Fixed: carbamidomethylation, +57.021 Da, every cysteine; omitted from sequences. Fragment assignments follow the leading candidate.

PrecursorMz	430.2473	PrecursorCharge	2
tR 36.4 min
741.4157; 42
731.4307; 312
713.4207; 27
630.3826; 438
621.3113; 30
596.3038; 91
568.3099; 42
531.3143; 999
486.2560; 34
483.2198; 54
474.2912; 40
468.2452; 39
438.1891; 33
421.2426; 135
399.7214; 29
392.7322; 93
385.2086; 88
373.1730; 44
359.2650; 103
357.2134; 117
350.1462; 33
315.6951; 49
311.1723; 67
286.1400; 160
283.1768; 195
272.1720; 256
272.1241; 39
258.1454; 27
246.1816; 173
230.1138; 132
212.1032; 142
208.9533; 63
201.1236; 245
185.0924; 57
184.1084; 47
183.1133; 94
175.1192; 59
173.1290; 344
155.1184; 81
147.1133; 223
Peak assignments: y1 +K (147.1133); y2 +V (246.1816); y3 +I (359.2650); y4 +D (474.2912); y5 +G (531.3143); y6 +V (630.3826); y6^2+ (315.6951); y7 +T (731.4307); b3 +GAT (230.1138); y7-H2O (713.4207); y7-H2O^2+ (357.2134); y8-H2O^2+ (392.7322); b3-H2O (212.1032); b4-H2O (311.1723); b6-H2O (483.2198); b7-H2O (596.3038); precursor-H2O^2+ (421.2426); internal TV-CO (173.1290); internal TV-H2O (183.1133); internal TV (201.1236); internal TVG (258.1454); internal VGD (272.1241); internal GDI (286.1400); internal TVGD (373.1730); internal VGDI (385.2086)
Best hit: GATVGDIVK (prob. 0.99)
Mods: none | Calculated mass: 858.4811 Da | Error: -1.2 ppm | Matched intensity: 80% | Cleavages seen: 7 of 8 | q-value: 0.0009 | Source protein: CR057 protein (CHLRE_03g172300v5, Q84X74) | Location: 293-301 | Organism: Chlamydomonas reinhardtii | Precursor neutral mass: 858.480 Da | Stretches of unproven order: G1-A2

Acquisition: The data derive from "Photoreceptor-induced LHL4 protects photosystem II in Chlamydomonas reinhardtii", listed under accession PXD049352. The sample material stems from Chlamydomonas reinhardtii. The study examines how the LHC-like protein LHL4, induced by UV-B and blue light photoreceptor signalling in Chlamydomonas reinhardtii, protects photosystem II under light stress. Crosslinking mass spectrometry was applied to LHL4-containing blue native gel bands from thylakoids to map its interaction with monomeric photosystem II core complexes. Digestion protease: trypsin. The measurements were made on Orbitrap Exploris 480.